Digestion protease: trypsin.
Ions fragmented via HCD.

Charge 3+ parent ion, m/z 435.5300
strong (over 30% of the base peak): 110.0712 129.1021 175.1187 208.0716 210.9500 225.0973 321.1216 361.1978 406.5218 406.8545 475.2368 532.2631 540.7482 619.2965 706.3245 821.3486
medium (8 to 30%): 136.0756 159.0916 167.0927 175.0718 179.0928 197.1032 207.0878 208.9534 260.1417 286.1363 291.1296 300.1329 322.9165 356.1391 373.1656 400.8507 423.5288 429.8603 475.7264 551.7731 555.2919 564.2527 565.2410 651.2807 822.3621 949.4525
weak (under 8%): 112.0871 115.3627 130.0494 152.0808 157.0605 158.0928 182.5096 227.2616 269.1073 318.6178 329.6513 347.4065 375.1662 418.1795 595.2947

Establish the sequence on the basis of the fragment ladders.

Precursor m/z = 435.5300, charge = 3+, neutral mass = 1303.568 Da.

y series | from C-terminus | start H2O + H+ (19.018):
y1 175.1187: +156.1009 = R
y2 361.1978: +186.0791 = W
y3 475.2368: +114.0390 = N
y4 532.2631: +57.0263 = G
y5 619.2965: +87.0334 = S
y6 706.3245: +87.0280 = S
y7 821.3486: +115.0241 = D
y8 949.4525: +128.1039 = K
MH+ - last y ion: 355.12 = an unread stretch

Start at 1.007 (a proton) and follow the b series from the N-terminus:
b2 225.0973: +224.0900 = a gap that may be H + S (this step gives no order)
b3 356.1391: +131.0418 = M

The steps fix [224.0900 Da]MKDSSGNWR, where a mass stands for residues that they leave open.

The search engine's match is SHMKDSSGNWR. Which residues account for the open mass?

- SH: calculated 224.091, observed 224.0900
The whole peptide comes to 1303.573 Da, against 1303.568 measured.

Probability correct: 99%
Interpreted peaks: 225.10: b2 | 532.26: y4 | 821.35: y7 | 619.30: y5 | 475.24: y3 | 406.85: y10(3+) 13C | 706.32: y6 | 406.52: y10(3+) | 540.75: y9(2+) | 175.12: y1 | 361.20: y2 | 110.07: imm. H | 291.13: b5-H2O(2+) | 300.13: b5(2+) | 356.14: b3 | 429.86: precursor-NH3(3+) | 175.07: int SS | 159.09: imm. W | 207.09: b2-H2O | 260.14: int MK | 197.10: a2 | 949.45: y8 | 269.11: int HM | 375.17: int MKD | 112.09: imm. R-NH3 | 158.09: y1-NH3 | 157.06: int SS-H2O